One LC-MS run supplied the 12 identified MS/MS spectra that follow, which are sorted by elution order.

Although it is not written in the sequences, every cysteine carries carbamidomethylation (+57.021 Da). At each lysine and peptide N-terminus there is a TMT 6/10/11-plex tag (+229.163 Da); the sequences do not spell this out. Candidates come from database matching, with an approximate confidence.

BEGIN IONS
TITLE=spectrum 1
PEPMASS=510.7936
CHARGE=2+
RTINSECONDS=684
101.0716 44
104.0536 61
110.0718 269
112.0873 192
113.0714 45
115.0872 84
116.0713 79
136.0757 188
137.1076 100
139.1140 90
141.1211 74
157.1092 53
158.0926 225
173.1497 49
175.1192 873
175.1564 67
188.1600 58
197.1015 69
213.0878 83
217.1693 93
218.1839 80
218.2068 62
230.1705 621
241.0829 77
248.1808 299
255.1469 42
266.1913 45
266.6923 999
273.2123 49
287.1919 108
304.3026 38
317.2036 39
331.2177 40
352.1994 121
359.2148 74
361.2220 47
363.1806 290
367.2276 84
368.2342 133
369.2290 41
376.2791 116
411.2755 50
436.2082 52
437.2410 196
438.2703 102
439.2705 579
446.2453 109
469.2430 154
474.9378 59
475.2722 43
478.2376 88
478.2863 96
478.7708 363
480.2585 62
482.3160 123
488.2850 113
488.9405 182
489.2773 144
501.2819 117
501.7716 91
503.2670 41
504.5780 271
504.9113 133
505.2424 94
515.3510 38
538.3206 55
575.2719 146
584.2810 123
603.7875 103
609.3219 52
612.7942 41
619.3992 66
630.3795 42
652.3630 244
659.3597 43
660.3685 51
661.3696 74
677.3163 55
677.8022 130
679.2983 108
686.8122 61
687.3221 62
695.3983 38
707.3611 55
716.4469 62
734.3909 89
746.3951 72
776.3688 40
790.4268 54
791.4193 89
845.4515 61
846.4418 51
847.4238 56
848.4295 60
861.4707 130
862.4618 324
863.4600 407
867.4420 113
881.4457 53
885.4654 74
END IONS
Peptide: GPPGNPPR
Confidence: 90%
Labelled peaks:
| m/z | ion |
|---|---|
| 175.1192 | y1 |
| 230.1705 | cleaved tag |
| 652.3630 | b5 |
| 158.0926 | y1-NH3 |
| 112.0873 | imm R-NH3 |
| 352.1994 | y3-NH3 |
| 287.1919 | b1 |
| 734.3909 | y7 |
| 538.3206 | b4 |
| 157.1092 | y1-H2O |
| 255.1469 | y2-NH3 |
| 369.2290 | y3 |

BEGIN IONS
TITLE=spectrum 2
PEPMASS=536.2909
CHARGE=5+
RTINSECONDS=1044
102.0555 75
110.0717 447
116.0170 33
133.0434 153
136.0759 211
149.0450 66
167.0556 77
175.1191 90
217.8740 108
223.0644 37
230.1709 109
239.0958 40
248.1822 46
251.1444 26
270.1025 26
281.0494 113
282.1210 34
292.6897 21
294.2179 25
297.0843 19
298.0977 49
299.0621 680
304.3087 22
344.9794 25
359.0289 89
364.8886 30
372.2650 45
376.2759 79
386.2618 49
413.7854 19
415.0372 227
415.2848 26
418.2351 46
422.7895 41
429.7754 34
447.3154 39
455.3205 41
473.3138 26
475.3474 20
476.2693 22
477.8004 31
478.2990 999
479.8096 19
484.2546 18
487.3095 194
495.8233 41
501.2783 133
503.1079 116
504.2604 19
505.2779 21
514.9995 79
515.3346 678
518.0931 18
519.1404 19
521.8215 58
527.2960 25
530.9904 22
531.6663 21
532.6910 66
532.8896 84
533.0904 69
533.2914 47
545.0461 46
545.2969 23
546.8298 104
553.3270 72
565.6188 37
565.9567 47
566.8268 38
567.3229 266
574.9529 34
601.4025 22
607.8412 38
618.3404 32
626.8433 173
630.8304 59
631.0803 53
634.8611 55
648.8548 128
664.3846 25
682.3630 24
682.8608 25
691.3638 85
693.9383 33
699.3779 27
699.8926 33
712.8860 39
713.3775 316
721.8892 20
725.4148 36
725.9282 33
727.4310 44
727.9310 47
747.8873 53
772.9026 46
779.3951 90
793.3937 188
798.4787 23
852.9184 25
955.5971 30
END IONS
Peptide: KGVTECYECHPKPTQR
Confidence: 99%
Labelled peaks:
| m/z | ion |
|---|---|
| 478.2990 | y6²⁺ |
| 110.0717 | imm H |
| 713.3775 | b8²⁺ |
| 567.3229 | b6²⁺ |
| 136.0759 | imm Y |
| 487.3095 | b5²⁺ |
| 793.3937 | b9²⁺ |
| 626.8433 | y8²⁺ |
| 133.0434 | imm C(cam) |
| 501.2783 | y4 |
| 648.8548 | b7²⁺ |
| 230.1709 | cleaved tag |
| 546.8298 | y7²⁺ |
| 175.1191 | y1 |
| 691.3638 | y9²⁺ |
| 532.8896 | p-NH3⁵⁺ |
| 102.0555 | imm E |
| 533.0904 | p-NH3⁵⁺+i |
| 532.6910 | p-H2O⁵⁺ |
| 298.0977 | int CH |
| 533.2914 | p-NH3⁵⁺+2i |
| 772.9026 | y10²⁺ |
| 418.2351 | y8³⁺ |
| 372.2650 | b3²⁺ |
| 422.7895 | b4²⁺ |
| 455.3205 | int PK |
| 429.7754 | y5²⁺ |
| 574.9529 | b10³⁺ |
| 618.3404 | y8-NH3²⁺ |
| 364.8886 | y7³⁺ |
| 955.5971 | y6 |
| 251.1444 | y4²⁺ |
| 270.1025 | int CH-CO |
| 852.9184 | y11²⁺ |
| 682.8608 | y9-NH3²⁺ |
| 294.2179 | b1²⁺ |
| 682.3630 | y9-H2O²⁺ |
| 413.7854 | b4-H2O²⁺ |
| 484.2546 | y4-NH3 |

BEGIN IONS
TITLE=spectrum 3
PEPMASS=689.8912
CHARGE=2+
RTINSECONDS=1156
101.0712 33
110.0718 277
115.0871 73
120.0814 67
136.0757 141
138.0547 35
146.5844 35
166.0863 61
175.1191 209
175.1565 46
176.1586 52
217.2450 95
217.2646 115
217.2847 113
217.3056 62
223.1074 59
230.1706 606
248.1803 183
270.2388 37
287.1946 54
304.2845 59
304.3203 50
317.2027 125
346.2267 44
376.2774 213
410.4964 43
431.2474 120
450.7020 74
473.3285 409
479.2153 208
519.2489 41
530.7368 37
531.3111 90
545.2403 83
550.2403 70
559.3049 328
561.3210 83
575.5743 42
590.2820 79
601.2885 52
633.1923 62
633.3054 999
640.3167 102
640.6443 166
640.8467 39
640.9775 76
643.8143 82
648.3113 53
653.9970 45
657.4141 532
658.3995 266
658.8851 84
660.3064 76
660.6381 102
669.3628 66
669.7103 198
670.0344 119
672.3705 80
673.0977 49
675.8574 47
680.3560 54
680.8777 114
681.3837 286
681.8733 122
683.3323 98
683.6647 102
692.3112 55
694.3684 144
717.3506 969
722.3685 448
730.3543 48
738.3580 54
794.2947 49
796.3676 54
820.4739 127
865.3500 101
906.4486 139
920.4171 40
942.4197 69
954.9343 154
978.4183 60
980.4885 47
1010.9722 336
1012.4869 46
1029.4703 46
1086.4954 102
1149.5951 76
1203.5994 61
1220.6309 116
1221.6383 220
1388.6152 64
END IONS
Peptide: SNQYPSPK
Confidence: 99%
Labelled peaks:
| m/z | ion |
|---|---|
| 230.1706 | cleaved tag |
| 657.4141 | y4 |
| 722.3685 | b4 |
| 473.3285 | y2 |
| 559.3049 | b3 |
| 681.3837 | p-NH3²⁺ |
| 376.2774 | y1 |
| 694.3684 | a4 |
| 136.0757 | imm Y |
| 906.4486 | b6 |
| 820.4739 | y5 |
| 317.2027 | b1 |
| 431.2474 | b2 |
| 531.3111 | a3 |
| 101.0712 | imm Q |

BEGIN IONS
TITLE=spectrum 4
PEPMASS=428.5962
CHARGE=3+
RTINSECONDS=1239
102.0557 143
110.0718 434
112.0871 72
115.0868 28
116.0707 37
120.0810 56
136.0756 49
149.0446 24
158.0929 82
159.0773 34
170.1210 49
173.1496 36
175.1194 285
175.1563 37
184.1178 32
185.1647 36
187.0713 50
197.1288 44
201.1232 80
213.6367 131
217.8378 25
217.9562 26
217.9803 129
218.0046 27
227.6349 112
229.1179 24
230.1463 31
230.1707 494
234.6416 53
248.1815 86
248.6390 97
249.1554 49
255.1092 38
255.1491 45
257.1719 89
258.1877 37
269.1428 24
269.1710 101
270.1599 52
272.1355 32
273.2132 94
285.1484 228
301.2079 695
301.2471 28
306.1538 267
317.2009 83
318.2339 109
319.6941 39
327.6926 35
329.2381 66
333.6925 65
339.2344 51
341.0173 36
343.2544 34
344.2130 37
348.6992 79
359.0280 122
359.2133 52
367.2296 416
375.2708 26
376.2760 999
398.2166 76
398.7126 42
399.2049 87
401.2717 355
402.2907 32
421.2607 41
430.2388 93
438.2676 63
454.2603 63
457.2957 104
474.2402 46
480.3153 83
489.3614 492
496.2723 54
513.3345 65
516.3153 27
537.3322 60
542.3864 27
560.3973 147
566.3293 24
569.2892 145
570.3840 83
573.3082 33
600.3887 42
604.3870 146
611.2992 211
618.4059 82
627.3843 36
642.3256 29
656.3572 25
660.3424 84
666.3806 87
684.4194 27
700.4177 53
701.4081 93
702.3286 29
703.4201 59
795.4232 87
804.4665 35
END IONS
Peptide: HLGEEIK
Confidence: 99%
Labelled peaks:
| m/z | ion |
|---|---|
| 376.2760 | y1 |
| 230.1707 | cleaved tag |
| 489.3614 | y2 |
| 110.0718 | imm H |
| 367.2296 | b1 |
| 102.0557 | imm E |
| 269.1710 | b3²⁺ |
| 795.4232 | b5 |
| 666.3806 | b4 |
| 480.3153 | b2 |
| 618.4059 | y3 |
| 398.2166 | b5²⁺ |
| 333.6925 | b4²⁺ |
| 537.3322 | b3 |
| 339.2344 | a1 |
| 600.3887 | y3-H2O |
| 804.4665 | y5 |
| 184.1178 | b1²⁺ |

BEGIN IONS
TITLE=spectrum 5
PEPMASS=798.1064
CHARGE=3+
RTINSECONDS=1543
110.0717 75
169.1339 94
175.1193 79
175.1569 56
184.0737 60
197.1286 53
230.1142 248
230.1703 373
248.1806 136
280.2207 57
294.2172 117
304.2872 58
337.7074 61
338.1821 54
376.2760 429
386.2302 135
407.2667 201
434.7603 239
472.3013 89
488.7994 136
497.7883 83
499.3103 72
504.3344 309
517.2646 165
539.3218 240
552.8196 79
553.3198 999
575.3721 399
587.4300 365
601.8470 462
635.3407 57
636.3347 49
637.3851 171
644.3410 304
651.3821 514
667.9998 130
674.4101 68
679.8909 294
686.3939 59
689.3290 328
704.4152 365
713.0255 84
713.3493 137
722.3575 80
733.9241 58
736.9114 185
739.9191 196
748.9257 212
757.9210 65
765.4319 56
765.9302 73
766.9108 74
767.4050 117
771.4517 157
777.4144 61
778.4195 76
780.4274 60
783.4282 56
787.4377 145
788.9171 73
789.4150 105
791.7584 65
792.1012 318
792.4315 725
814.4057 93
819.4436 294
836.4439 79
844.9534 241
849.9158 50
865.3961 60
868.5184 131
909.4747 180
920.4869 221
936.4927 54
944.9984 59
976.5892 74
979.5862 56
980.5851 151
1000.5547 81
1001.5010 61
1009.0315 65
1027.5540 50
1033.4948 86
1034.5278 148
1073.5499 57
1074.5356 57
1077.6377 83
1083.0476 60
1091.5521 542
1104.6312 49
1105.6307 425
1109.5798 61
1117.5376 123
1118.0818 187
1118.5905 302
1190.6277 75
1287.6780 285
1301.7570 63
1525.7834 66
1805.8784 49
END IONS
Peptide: KPEYEPVGNTDEAQK
Confidence: 99%
Labelled peaks:
| m/z | ion |
|---|---|
| 553.3198 | b5²⁺ |
| 792.4315 | p-NH3³⁺ |
| 1091.5521 | y8 |
| 651.3821 | b7²⁺ |
| 601.8470 | b6²⁺ |
| 376.2760 | y1 |
| 1105.6307 | b5 |
| 575.3721 | y3 |
| 230.1703 | cleaved tag |
| 587.4300 | b1 |
| 704.4152 | y4 |
| 792.1012 | p-H2O³⁺ |
| 504.3344 | y2 |
| 644.3410 | y10²⁺ |
| 819.4436 | y5 |
| 679.8909 | b8²⁺ |
| 1287.6780 | y10 |
| 844.9534 | b11²⁺ |
| 920.4869 | y6 |
| 407.2667 | b3²⁺ |
| 736.9114 | b9²⁺ |
| 909.4747 | b12²⁺ |
| 1034.5278 | y7 |
| 787.4377 | b10²⁺ |
| 488.7994 | b4²⁺ |
| 294.2172 | b1²⁺ |
| 169.1339 | int PV-CO |
| 1077.6377 | a5 |
| 836.4439 | b11-NH3²⁺ |
| 1190.6277 | y9 |
| 976.5892 | b4 |
| 1009.0315 | b14²⁺ |
| 1301.7570 | b7 |
| 944.9984 | b13²⁺ |
| 1073.5499 | y8-H2O |
| 635.3407 | y10-H2O²⁺ |
| 1074.5356 | y8-NH3 |
| 197.1286 | int PV |
| 1805.8784 | y14 |

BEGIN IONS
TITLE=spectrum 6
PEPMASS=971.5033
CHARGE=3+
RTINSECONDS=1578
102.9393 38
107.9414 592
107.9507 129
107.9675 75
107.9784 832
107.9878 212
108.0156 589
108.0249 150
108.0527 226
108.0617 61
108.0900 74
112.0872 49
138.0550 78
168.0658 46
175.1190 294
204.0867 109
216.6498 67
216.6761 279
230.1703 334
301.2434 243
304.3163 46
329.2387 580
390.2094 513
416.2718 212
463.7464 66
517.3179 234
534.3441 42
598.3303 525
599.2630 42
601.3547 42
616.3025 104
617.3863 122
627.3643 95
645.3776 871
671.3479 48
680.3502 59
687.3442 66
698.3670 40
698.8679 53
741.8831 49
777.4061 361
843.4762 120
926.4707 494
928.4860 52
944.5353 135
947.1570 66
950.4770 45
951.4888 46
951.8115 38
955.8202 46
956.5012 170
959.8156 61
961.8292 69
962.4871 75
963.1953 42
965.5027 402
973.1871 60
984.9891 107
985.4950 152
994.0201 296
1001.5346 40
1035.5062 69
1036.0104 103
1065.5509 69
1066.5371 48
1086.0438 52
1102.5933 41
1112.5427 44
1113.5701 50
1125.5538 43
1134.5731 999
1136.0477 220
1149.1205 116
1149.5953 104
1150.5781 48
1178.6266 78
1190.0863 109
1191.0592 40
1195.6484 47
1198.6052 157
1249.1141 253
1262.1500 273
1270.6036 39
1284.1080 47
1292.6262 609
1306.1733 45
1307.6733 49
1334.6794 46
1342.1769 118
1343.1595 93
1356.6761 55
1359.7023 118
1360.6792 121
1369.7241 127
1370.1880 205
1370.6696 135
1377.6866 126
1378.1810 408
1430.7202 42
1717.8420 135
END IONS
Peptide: VSTQPTTGTQEASAELRPAAAPESGAR
Confidence: 99%
Labelled peaks:
| m/z | ion |
|---|---|
| 1134.5731 | y23²⁺ |
| 645.3776 | b4 |
| 1292.6262 | y26²⁺ |
| 329.2387 | b1 |
| 598.3303 | y12²⁺ |
| 390.2094 | y4 |
| 926.4707 | y10 |
| 965.5027 | p-H2O³⁺ |
| 777.4061 | y16²⁺ |
| 230.1703 | cleaved tag |
| 994.0201 | b17²⁺ |
| 175.1190 | y1 |
| 1262.1500 | b23²⁺ |
| 1249.1141 | y25²⁺ |
| 301.2434 | a1 |
| 517.3179 | b3 |
| 416.2718 | b2 |
| 1198.6052 | y24²⁺ |
| 985.4950 | b17-NH3²⁺ |
| 944.5353 | b7 |
| 1717.8420 | b15 |
| 617.3863 | a4 |
| 1360.6792 | b26-H2O²⁺ |
| 843.4762 | b6 |
| 1359.7023 | b11 |
| 1149.1205 | b21²⁺ |
| 1190.0863 | y24-NH3²⁺ |
| 984.9891 | y20²⁺ |
| 616.3025 | y6 |
| 1036.0104 | y21²⁺+i |
| 627.3643 | b4-H2O |
| 1178.6266 | y12-NH3 |
| 1035.5062 | y21²⁺ |
| 1065.5509 | y11-NH3 |
| 687.3442 | y7 |
| 463.7464 | y10²⁺ |
| 698.8679 | y14²⁺+i |
| 1086.0438 | y22²⁺ |
| 1113.5701 | b20²⁺ |
| 741.8831 | y15²⁺ |
| 1307.6733 | y13-NH3 |
| 112.0872 | imm R-NH3 |
| 1195.6484 | y12 |
| 1284.1080 | y26-NH3²⁺ |
| 1125.5538 | y23-H2O²⁺ |
| 1430.7202 | b12 |
| 1102.5933 | b9 |
| 1001.5346 | b8 |
| 698.3670 | y14²⁺ |

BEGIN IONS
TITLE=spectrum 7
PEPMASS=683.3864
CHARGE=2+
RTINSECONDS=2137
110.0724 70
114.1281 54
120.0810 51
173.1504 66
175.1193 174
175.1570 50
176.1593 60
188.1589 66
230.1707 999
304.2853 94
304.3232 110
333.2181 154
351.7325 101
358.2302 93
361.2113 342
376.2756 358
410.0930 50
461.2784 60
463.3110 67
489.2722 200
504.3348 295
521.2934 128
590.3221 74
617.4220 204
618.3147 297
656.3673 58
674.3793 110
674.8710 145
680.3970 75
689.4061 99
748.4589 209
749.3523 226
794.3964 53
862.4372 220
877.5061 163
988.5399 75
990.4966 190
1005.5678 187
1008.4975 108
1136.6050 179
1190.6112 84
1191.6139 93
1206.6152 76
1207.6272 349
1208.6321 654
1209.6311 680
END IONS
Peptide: MQEMLQK
Confidence: 99%
Labelled peaks:
| m/z | ion |
|---|---|
| 230.1707 | cleaved tag |
| 376.2756 | y1 |
| 361.2113 | b1 |
| 618.3147 | b3 |
| 504.3348 | y2 |
| 749.3523 | b4 |
| 862.4372 | b5 |
| 748.4589 | y4 |
| 617.4220 | y3 |
| 489.2722 | b2 |
| 990.4966 | b6 |
| 1005.5678 | y6 |
| 877.5061 | y5 |
| 333.2181 | a1 |
| 674.8710 | p-NH3²⁺ |
| 674.3793 | p-H2O²⁺ |
| 988.5399 | y6-NH3 |
| 590.3221 | a3 |
| 461.2784 | a2 |

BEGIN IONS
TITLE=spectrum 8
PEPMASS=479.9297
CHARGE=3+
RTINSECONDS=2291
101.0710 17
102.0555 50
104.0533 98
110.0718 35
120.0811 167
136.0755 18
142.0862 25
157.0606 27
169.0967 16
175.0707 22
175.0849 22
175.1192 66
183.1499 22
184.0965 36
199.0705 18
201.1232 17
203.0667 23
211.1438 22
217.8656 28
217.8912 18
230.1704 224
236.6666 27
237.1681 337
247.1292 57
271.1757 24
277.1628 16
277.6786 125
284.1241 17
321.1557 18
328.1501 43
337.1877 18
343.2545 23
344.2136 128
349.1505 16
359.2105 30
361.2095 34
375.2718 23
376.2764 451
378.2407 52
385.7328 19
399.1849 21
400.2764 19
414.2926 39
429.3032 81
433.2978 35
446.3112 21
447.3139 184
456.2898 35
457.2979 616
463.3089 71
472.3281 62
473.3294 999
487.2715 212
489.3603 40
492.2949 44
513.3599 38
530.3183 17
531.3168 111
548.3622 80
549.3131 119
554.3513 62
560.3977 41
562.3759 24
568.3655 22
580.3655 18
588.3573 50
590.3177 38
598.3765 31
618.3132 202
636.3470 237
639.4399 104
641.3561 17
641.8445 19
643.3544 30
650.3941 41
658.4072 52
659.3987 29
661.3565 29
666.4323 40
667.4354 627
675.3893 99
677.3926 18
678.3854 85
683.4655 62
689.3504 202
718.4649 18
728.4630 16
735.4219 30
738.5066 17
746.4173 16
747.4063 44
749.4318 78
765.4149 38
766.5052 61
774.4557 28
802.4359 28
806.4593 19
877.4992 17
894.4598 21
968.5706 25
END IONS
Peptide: EQMAISGGFIR
Confidence: 99%
Labelled peaks:
| m/z | ion |
|---|---|
| 636.3470 | y6 |
| 230.1704 | cleaved tag |
| 487.2715 | b2 |
| 689.3504 | b4 |
| 618.3132 | b3 |
| 120.0811 | imm F |
| 549.3131 | y5 |
| 104.0533 | imm M |
| 749.4318 | y7 |
| 175.1192 | y1 |
| 102.0555 | imm E |
| 492.2949 | y4 |
| 590.3177 | a3 |
| 359.2105 | b1 |
| 661.3565 | a4 |
| 802.4359 | b5 |
| 271.1757 | y2-NH3 |
| 101.0710 | imm Q |

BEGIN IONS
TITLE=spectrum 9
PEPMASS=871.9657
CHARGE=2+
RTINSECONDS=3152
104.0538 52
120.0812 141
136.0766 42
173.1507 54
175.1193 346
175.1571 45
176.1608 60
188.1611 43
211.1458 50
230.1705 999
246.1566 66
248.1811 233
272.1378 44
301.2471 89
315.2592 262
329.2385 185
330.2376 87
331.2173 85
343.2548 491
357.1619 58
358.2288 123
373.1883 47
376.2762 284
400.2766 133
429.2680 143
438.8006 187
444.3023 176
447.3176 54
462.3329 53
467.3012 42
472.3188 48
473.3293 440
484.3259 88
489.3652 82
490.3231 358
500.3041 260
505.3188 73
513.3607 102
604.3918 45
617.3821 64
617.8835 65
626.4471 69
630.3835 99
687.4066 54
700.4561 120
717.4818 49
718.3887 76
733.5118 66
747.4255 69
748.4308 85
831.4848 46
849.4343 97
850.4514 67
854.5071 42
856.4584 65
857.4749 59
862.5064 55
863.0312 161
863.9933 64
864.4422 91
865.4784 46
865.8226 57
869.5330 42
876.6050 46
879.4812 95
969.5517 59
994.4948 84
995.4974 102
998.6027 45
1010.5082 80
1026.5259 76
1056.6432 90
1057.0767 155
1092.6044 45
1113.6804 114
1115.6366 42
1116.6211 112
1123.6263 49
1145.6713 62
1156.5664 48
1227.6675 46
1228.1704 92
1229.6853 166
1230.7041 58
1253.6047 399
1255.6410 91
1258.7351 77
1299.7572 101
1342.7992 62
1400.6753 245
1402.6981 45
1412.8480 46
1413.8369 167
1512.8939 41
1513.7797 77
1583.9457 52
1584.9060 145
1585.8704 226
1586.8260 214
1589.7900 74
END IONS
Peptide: IFPYEMLMVTNR
Confidence: 99%
Labelled peaks:
| m/z | ion |
|---|---|
| 230.1705 | cleaved tag |
| 343.2548 | b1 |
| 1253.6047 | y10 |
| 490.3231 | b2 |
| 175.1193 | y1 |
| 315.2592 | a1 |
| 1400.6753 | y11 |
| 120.0812 | imm F |
| 879.4812 | b5 |
| 864.4422 | y7 |
| 462.3329 | a2 |
| 104.0538 | imm M |
| 472.3188 | b2-H2O |
| 373.1883 | y3-NH3 |
| 272.1378 | y2-NH3 |
| 136.0766 | imm Y |
Likely co-fragmented peptide: TIWGPLELVEK (2+), giving y1 376.2762, b2 444.3023, y2 505.3188, y3 604.3918, b3 630.3835, b4 687.4066, y8 1113.6804, y9 1299.7572

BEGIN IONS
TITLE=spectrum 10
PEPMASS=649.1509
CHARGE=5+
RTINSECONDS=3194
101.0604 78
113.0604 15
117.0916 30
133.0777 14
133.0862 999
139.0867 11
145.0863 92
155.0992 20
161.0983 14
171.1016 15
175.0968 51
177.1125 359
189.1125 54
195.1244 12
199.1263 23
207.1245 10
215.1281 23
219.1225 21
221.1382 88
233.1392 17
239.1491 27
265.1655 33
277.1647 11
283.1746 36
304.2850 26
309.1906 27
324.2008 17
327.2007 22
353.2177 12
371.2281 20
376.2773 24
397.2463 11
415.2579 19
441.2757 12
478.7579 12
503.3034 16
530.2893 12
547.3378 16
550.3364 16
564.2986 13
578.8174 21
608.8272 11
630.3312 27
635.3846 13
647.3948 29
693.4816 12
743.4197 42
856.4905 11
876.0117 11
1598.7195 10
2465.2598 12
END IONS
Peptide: EAEALLQSMGLTTDSPIVPPPMSPSSK
Confidence: 90%
Labelled peaks:
| m/z | ion |
|---|---|
| 743.4197 | b5 |
| 647.3948 | y4 |
| 630.3312 | b4 |
| 376.2773 | y1 |
| 578.8174 | y9²⁺ |
| 324.2008 | y4²⁺ |
| 550.3364 | y3 |
| 530.2893 | y8²⁺ |

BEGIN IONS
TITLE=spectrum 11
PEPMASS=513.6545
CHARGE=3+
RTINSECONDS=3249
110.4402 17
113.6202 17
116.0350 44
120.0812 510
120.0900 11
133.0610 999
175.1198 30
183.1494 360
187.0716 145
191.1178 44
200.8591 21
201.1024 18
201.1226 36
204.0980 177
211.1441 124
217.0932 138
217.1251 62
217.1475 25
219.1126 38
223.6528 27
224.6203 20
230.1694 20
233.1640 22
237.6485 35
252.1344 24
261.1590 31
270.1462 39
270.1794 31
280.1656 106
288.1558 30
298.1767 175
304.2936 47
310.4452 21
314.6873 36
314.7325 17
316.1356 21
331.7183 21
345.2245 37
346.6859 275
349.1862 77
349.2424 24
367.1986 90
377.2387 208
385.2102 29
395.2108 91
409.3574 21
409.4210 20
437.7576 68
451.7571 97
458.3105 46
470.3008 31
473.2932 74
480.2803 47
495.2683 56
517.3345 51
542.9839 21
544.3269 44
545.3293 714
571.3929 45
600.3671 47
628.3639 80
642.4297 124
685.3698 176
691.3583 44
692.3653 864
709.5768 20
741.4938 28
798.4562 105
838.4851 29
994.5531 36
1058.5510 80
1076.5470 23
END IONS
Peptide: SGVPDLVALLAVR
Confidence: 90%
Labelled peaks:
| m/z | ion |
|---|---|
| 685.3698 | b5 |
| 642.4297 | y6 |
| 798.4562 | b6 |
| 473.2932 | b3 |
| 458.3105 | y4 |
| 571.3929 | y5 |
| 345.2245 | y3 |
| 175.1198 | y1 |
| 741.4938 | y7 |
| 230.1694 | cleaved tag |

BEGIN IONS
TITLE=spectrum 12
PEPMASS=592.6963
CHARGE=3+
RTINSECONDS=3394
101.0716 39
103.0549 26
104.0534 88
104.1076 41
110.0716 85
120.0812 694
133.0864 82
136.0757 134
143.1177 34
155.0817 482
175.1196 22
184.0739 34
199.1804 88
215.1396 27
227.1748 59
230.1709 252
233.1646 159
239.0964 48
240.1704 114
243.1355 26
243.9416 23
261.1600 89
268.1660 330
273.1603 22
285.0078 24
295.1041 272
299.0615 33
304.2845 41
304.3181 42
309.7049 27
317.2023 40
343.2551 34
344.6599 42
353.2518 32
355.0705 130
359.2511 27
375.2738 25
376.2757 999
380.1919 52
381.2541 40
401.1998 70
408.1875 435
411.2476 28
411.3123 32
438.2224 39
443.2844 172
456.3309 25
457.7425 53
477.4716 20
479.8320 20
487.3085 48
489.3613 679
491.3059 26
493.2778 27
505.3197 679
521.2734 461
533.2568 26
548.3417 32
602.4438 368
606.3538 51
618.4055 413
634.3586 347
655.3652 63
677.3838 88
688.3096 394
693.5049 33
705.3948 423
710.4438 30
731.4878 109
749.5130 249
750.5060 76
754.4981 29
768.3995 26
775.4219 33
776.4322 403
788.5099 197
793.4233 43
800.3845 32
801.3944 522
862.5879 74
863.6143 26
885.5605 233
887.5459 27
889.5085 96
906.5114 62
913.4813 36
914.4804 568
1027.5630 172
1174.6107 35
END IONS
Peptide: DNNDLLLFILK
Confidence: 99%
Labelled peaks:
| m/z | ion |
|---|---|
| 376.2757 | y1 |
| 120.0812 | imm F |
| 489.3613 | y2 |
| 914.4804 | b6 |
| 801.3944 | b5 |
| 688.3096 | b4 |
| 602.4438 | y3 |
| 230.1709 | cleaved tag |
| 749.5130 | y4 |
| 1027.5630 | b7 |
| 317.2023 | a1 |
| 359.2511 | y1-NH3 |
| 479.8320 | y6-NH3²⁺ |

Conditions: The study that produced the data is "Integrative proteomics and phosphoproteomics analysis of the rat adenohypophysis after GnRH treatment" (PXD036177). Sample organism: Rattus norvegicus. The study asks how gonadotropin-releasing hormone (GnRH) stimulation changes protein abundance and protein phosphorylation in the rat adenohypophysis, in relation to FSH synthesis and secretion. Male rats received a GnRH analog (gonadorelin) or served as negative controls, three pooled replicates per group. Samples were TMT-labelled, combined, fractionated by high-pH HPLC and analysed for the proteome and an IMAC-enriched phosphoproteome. Conditions of this sample: material: adenohypophysis; multiplexed conditions: negative control and GnRH (gonadorelin) treated. The proteins had been digested by trypsin. The instrument was Q Exactive HF, and the fragmentation method was HCD.